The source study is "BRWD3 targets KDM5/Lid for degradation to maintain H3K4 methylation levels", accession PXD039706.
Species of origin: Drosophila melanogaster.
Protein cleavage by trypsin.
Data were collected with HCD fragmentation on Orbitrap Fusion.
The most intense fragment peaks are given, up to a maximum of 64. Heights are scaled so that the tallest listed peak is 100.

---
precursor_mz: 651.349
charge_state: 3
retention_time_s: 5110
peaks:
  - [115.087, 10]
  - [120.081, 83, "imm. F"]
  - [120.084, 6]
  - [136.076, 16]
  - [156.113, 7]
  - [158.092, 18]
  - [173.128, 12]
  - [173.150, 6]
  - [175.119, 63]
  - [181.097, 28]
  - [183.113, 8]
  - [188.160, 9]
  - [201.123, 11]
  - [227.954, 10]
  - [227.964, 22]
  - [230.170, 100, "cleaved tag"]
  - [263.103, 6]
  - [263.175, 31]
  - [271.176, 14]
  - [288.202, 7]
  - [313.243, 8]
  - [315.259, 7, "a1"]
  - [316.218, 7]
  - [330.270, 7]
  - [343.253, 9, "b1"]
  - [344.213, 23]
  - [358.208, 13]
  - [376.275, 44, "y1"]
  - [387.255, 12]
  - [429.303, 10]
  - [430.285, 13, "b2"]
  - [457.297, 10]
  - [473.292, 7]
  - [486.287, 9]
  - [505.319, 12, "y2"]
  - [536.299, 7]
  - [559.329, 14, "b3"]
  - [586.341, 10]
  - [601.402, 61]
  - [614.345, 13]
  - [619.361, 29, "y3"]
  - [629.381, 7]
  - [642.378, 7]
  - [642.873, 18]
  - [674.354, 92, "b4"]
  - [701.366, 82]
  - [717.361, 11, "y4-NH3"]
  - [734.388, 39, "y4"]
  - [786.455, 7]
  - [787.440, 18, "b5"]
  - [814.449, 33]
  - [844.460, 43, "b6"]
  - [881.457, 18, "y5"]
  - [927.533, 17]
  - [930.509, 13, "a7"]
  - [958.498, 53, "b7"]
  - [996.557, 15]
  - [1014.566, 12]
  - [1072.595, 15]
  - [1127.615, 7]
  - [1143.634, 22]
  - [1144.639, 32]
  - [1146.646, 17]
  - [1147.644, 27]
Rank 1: (tmt)-LSEDLGNLFDNEK(tmt), almost certain, 99%
Modified residues: a TMT 6/10/11-plex tag on the N-terminus and a TMT 6/10/11-plex tag on K13 | Chemical formula: C80[13C]8H140N18[15N]2O29 | Calculated monoisotopic mass: 1951.0304 Da | Explained intensity: 43% | Precursor neutral mass: 1951.025 Da